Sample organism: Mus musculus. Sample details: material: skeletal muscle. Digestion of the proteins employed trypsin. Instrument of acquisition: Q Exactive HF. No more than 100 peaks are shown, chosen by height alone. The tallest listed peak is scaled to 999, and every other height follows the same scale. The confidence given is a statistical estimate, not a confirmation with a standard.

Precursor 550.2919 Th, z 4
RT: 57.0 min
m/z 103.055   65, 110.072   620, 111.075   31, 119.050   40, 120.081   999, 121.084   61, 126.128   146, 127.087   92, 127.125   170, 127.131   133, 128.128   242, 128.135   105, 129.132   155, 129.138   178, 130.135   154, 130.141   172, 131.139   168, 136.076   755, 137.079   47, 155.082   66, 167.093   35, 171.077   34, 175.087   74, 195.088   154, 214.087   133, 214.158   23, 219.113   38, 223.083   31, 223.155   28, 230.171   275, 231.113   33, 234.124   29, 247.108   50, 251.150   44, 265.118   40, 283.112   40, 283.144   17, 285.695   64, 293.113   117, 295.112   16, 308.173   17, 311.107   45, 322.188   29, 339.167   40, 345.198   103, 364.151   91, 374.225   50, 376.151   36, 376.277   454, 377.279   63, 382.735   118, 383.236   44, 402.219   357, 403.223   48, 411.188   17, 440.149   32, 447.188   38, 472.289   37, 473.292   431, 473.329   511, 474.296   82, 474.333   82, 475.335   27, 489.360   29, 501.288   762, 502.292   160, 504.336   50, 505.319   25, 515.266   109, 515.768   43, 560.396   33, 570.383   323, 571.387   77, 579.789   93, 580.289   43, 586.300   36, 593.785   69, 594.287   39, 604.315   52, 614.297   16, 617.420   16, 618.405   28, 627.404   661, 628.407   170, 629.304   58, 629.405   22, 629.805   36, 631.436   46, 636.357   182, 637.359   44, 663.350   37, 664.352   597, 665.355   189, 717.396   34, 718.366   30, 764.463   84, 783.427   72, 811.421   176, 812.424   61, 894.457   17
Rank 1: [TMT6plex]-DGVYFM[Oxidation]YEALHGPPK[TMT6plex]
Reliability: firm, 99%
Runners-up: -
Modified residues: a TMT 6/10/11-plex tag on the N-terminus, oxidation on M6 and a TMT 6/10/11-plex tag on K15 | Calculated monoisotopic mass: 2197.1284 Da | Explained intensity: 87% | Cleavages seen: 10 of 14 | From protein: Adenylosuccinate synthetase isozyme 1 (Adss1, P28650) | Position in protein: 234-248 | Measured neutral mass: 2197.138 Da
Annotated peaks: 376.277 y1, 473.329 y2, 570.383 y3, 285.695 y3++, 627.404 y4, 764.463 y5, 382.735 y5++, 345.198 b1, 402.219 b2, 501.288 b3, 664.352 b4, 811.421 b5, 894.457 b6-CH4SO, 374.225 a2, 473.292 a3, 636.357 a4, 783.427 a5, 127.087 internal-GP-CO, 155.082 internal-GP, 167.093 internal-HG-CO, 195.088 internal-HG, 223.155 internal-LH-CO, 251.150 internal-LH, 265.118 internal-YE-CO, 283.112 internal-M[Oxidation]Y-CO, 293.113 internal-YE, 295.112 internal-FM[Oxidation], 308.173 internal-LHG, 311.107 internal-M[Oxidation]Y, 322.188 internal-ALH, 364.151 internal-YEA, 440.149 internal-M[Oxidation]YE, 110.072 imm H, 120.081 imm F, 136.076 imm Y, 230.171 tag ion, 126.128 tag reporter, 127.125 tag reporter, 127.131 tag reporter, 128.128 tag reporter, 128.135 tag reporter, 129.132 tag reporter, 129.138 tag reporter, 130.135 tag reporter, 130.141 tag reporter, 131.139 tag reporter, 111.075 imm H isotope, 121.084 imm F isotope, 137.079 imm Y isotope, 377.279 y1 isotope, 383.236 y5++ isotope, 403.223 b2 isotope, 474.296 a3 isotope, 474.333 y2 isotope, 475.335 y2 2nd isotope, 502.292 b3 isotope, 571.387 y3 isotope, 628.407 y4 isotope, 629.405 y4 2nd isotope, 637.359 a4 isotope, 665.355 b4 isotope, 812.424 b5 isotope